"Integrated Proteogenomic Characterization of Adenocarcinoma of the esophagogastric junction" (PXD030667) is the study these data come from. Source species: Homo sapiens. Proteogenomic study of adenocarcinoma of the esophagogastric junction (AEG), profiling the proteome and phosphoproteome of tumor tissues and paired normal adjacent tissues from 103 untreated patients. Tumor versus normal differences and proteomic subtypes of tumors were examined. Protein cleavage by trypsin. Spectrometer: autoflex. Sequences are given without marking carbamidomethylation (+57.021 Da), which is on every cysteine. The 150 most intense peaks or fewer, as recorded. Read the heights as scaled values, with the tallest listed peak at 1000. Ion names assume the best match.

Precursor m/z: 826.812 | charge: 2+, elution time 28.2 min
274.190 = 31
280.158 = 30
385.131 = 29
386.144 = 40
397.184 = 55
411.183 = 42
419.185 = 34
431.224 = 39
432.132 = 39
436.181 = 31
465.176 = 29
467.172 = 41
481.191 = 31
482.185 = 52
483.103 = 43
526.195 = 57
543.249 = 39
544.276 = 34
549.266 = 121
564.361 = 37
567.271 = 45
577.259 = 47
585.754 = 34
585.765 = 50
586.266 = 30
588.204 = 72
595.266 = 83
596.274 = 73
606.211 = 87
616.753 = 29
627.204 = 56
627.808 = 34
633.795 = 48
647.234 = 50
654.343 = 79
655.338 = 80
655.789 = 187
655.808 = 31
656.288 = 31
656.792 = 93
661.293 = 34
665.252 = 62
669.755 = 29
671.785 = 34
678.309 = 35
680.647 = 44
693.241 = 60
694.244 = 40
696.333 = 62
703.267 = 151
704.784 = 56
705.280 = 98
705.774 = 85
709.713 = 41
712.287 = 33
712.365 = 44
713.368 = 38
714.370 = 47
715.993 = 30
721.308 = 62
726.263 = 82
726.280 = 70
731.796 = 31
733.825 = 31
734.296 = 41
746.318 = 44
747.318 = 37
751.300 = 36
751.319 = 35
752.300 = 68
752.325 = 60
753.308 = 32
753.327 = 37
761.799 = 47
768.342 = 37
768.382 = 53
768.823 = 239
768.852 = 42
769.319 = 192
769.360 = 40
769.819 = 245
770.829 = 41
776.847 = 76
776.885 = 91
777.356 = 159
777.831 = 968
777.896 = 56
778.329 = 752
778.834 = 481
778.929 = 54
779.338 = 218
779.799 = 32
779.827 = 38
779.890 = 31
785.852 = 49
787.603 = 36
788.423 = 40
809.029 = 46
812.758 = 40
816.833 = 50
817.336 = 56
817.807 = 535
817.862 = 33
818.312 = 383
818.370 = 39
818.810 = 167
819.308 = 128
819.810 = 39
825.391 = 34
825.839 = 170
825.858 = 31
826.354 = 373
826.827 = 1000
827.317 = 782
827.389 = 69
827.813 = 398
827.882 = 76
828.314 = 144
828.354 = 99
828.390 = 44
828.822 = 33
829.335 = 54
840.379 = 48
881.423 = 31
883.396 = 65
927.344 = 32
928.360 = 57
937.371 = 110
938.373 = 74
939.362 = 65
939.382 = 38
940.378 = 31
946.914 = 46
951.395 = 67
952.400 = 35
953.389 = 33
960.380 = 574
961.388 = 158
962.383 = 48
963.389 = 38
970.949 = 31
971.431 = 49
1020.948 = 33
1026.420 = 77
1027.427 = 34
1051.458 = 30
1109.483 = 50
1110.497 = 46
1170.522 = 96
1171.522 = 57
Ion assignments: 467.172 y3 +CCK | 627.204 y4 +C | 726.280 y5 +V | 960.380 y7 +PH | 1170.522 y9 +PL | 585.765 y9++ | 704.784 y11++ +AS(ph) | 483.103 b4 | 693.241 b6 +PL | 927.344 b8 +PH | 1026.420 b9 +V | 577.259 y9-NH3++ | 655.789 y11-H3PO4++ | 385.131 b4-H3PO4 | 482.185 b5-H3PO4 | 595.266 b6-H3PO4 | 665.252 a6 | 777.831 precursor-H3PO4++ | 817.807 precursor-H2O++ | 586.266 y9++ iso1 | 656.288 y11-H3PO4++ iso1 | 694.244 b6 iso1 | 778.329 precursor-H3PO4++ iso1 | 778.834 precursor-H3PO4++ iso2 | 779.338 precursor-H3PO4++ iso3 | 818.312 precursor-H2O++ iso1 | 818.810 precursor-H2O++ iso2 | 819.308 precursor-H2O++ iso3 | 961.388 y7 iso1 | 1027.427 b9 iso1 | 1171.522 y9 iso1
Assignment: EDAS(ph)PLPHVCCCK
ID confidence: high, 99%
Modified residues: phosphorylation on S4; Molecular formula: C63H102N19O25PS3; Calculated mass: 1651.6194 Da; Matched intensity: 38%; Organism: Homo sapiens